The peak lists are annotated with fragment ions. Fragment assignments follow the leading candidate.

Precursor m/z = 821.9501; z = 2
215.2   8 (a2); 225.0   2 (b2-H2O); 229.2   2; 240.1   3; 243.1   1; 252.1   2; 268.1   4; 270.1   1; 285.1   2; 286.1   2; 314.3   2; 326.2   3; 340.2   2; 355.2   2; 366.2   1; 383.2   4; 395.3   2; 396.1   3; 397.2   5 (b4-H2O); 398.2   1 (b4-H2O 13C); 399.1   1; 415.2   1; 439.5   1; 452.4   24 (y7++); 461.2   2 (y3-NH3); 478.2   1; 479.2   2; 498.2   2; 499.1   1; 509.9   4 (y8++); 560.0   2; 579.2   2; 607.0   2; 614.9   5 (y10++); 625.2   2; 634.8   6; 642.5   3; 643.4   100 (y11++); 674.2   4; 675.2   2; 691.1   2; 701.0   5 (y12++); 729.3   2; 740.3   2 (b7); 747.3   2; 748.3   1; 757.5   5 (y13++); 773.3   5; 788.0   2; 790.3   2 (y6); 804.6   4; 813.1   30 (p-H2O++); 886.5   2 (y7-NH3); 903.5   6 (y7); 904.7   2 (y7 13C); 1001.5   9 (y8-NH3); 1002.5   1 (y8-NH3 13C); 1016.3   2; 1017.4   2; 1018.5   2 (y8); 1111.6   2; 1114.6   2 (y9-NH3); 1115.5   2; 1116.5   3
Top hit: EIDGPIDIVNVFRR
Reliability: 0.99
Other possibilities: none close
Modified residues: none
Molecular formula: C73H119N21O22
Precursor error: +1.1 ppm
Cleavages seen: 7 of 13
Organism: Bacillus subtilis
Measured neutral mass: 1641.886 Da

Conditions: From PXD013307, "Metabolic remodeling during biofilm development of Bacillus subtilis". This sample is of Bacillus subtilis subsp. subtilis NCIB 3610 = ATCC 6051 = DSM 10 origin. Recorded for this sample: strain: NCIB 3610; material: pellicle biofilm cells; time: 28 h. Cleaved with trypsin. Fragmented by HCD. Low-resolution MS/MS; allow 0.5 m/z on fragment masses.